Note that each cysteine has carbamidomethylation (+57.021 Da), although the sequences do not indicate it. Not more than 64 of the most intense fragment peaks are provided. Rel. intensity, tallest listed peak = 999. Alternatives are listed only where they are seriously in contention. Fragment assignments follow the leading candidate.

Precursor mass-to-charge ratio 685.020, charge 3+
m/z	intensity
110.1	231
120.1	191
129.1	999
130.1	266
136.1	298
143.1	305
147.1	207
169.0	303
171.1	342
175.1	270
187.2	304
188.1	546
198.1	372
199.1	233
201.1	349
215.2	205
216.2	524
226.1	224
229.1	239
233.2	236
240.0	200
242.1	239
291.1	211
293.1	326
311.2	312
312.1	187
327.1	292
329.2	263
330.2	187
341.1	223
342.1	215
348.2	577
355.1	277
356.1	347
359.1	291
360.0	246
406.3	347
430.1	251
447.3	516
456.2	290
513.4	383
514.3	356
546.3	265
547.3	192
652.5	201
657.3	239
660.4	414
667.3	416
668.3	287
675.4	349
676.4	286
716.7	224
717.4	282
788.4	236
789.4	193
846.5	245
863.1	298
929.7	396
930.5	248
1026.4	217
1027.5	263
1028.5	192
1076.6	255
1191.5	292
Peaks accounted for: 147.1 is y(1) +K, 291.1 is y(3) +SG, 348.2 is y(4) +G, 447.3 is y(5) +V, 546.3 is y(6) +V, 675.4 is y(7) +E, 788.4 is y(8) +I, 1076.6 is y(12), 1191.5 is y(13) +D, 660.4 is y(14)++ +K, 863.1 is y(17)++ +YEI, 216.2 is b(2) +NT, 329.2 is b(3) +I, 129.1 is y(1)-H2O, 187.2 is y(2)-NH3, 657.3 is y(7)-H2O, 198.1 is b(2)-H2O, 188.1 is a(2), 311.2 is b(3)-H2O or b(5)++, 717.4 is b(6)-NH3 or y(15)++, 136.1 is immonium Y
Proposed sequence: NTIYEIKDGSGSIEVVGSGK (prob. 0.99)
Chemical formula: C88H145N23O33
Intensity explained: 40%
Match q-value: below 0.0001
Protein: Interferon-activable protein 204 (Ifi204, P0DOV2)
Observed mass: 2052.038 Da

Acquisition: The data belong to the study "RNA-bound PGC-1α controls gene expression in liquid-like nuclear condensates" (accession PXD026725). The sample was obtained from Mus musculus. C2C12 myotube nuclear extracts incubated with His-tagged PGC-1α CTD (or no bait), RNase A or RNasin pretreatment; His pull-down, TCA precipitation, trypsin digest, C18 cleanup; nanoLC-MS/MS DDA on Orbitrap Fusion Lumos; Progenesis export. Digested with trypsin. Low-resolution MS/MS; allow 0.5 m/z on fragment masses.